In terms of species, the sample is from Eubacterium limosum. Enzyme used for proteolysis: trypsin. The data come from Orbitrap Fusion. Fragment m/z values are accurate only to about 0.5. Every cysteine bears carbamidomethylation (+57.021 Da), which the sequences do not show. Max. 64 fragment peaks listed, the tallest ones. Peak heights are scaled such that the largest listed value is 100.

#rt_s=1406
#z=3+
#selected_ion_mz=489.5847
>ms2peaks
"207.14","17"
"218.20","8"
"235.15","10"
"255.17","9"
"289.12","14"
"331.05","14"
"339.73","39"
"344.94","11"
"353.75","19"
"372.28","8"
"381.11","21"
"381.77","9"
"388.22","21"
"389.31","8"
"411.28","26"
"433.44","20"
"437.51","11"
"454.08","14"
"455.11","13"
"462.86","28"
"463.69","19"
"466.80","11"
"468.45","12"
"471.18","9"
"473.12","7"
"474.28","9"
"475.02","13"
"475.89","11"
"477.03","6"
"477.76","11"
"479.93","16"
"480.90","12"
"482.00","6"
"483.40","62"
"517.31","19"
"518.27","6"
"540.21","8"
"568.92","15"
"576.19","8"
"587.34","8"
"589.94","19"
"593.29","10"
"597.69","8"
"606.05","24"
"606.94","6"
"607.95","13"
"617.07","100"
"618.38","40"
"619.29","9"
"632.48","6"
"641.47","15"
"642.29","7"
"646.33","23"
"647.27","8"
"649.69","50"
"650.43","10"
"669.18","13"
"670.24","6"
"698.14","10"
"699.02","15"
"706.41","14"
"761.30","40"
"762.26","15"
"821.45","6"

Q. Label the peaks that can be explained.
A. y11++ = 617.07, y7 = 761.30, b7++ = 411.28, y6 = 646.33, y4 = 388.22, y7++ = 381.11, b6++ = 353.75, y5 = 517.31, b10++ = 589.94, a2 = 207.14, y7 M+1 = 762.26, y3 = 289.12, b6 = 706.41, b8-H2O++ = 466.80, b5 = 593.29, b2 = 235.15, b5-NH3 = 576.19, y4 M+1 = 389.31, y7-H2O++ = 372.28, y2 = 218.20, b9++ = 540.21, y6 M+1 = 647.27, b7 = 821.45, y5 M+1 = 518.27

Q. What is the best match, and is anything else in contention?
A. AYKETLDEEVAAK - almost certain

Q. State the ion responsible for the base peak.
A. Identity of m/z 617.07: y11++ - the last 11 residues (KETLDEEVAAK), charge 2+.

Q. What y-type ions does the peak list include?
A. y2, y3, y4, y5, y6, y7 and y11.

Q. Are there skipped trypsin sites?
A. Yes: after K3 (1 in all).